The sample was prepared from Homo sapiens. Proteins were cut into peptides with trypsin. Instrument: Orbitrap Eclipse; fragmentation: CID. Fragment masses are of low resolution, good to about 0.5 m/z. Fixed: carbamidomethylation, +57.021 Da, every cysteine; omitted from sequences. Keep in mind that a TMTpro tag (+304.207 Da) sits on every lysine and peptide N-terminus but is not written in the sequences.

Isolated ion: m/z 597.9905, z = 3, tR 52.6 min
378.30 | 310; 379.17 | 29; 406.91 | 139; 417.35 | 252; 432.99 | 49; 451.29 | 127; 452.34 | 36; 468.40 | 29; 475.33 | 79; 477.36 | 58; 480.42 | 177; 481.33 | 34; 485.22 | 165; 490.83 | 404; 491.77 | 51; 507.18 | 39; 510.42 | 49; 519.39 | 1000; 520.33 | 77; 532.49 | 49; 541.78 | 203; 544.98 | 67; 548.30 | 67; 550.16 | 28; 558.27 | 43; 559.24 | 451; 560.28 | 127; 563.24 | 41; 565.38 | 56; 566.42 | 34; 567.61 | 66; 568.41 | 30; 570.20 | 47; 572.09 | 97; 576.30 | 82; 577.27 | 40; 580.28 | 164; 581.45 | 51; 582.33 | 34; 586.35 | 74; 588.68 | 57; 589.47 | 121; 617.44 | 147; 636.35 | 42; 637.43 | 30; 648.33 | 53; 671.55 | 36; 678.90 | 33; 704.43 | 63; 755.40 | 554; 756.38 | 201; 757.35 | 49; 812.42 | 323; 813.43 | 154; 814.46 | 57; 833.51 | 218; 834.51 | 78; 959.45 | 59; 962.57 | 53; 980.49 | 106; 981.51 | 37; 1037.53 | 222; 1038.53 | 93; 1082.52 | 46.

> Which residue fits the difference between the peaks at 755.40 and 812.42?
Delta = 57.02; match: glycine (G) (residue mass 57.02).

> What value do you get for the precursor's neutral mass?
Take the m/z, subtract 1.00728, multiply what remains by 3, and you get 1790.950 Da.

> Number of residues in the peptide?
14 residues.

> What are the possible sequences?
AVTQEFGPVPDTAR (99%)

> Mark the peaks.
  378.30 y7²⁺
  406.91 y8²⁺
  417.35 b5²⁺
  475.33 b2
  480.42 y9²⁺
  490.83 b6²⁺
  519.39 b7²⁺
  559.24 y5
  560.28 y5 isotope
  576.30 b3
  577.27 b3 isotope
  617.44 b9²⁺
  704.43 b4
  755.40 y7
  756.38 y7 isotope
  812.42 y8
  813.43 y8 isotope
  833.51 b5
  834.51 b5 isotope
  959.45 y9
  980.49 b6
  981.51 b6 isotope
  1037.53 b7
  1038.53 b7 isotope

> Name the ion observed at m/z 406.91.
m/z 406.91 is due to y8²⁺, that is, the last 8 residues (GPVPDTAR), charge 2+.